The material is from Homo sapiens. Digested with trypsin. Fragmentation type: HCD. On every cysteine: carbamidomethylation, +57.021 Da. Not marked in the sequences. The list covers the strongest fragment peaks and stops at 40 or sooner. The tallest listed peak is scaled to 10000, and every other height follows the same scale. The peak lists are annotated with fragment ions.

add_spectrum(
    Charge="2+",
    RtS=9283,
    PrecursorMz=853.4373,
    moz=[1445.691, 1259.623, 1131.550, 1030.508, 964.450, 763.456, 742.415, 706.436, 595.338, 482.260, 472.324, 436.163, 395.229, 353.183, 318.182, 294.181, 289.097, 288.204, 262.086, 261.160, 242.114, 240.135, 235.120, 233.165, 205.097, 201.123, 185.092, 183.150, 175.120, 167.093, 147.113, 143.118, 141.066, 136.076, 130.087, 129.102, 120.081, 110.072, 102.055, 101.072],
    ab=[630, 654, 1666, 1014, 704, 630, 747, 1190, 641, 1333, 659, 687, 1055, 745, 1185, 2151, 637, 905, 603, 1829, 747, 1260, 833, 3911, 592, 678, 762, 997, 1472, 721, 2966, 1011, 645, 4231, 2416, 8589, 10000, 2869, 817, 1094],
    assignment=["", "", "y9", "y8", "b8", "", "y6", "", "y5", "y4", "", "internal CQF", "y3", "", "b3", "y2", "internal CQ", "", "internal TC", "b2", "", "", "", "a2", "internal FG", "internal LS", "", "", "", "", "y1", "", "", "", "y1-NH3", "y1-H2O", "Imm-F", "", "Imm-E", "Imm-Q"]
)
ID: LFGEKTCQFLSTFK
Reliability: high, 99%
Chemical formula: C79H120N18O22S; Error: +3.2 ppm; Explained intensity: 68%; Bonds covered: 10 of 13; Protein match: Serpin B9 (SERPINB9, P50453); Location: 92-105; Residues the ladder does not order: L1-F2, E4-K5, C7-Q8